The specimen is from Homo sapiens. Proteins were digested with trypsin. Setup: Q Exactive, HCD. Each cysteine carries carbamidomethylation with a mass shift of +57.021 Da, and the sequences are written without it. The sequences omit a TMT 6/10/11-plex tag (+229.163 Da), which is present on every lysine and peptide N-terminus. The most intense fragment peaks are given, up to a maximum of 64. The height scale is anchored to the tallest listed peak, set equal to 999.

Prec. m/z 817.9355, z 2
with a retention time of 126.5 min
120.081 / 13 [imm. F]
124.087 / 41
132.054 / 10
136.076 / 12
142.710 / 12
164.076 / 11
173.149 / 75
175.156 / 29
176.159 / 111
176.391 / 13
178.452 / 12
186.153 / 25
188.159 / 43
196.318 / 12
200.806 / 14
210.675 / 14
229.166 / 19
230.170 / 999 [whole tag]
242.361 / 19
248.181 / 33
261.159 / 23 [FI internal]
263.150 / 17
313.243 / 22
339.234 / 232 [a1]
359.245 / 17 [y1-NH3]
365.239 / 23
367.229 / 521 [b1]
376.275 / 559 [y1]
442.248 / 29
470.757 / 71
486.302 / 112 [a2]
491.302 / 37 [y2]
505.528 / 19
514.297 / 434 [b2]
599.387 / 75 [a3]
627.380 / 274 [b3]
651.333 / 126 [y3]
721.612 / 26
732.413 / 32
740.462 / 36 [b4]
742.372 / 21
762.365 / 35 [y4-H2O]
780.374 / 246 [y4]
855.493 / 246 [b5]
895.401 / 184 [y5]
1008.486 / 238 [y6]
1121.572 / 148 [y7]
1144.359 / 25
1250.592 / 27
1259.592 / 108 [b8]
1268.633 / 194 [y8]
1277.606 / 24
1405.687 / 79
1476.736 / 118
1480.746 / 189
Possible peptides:
- HFILDECDK	0.99
Mods: only the fixed ones
Elemental formula: C67[13C]8H117N15[15N]2O21S
Precursor error: +1.5 ppm
Share of listed intensity explained: 80%
Protein match: Spliceosome RNA helicase DDX39B (DDX39B, Q13838)
Protein positions: 192-200
Neutral mass: 1633.856 Da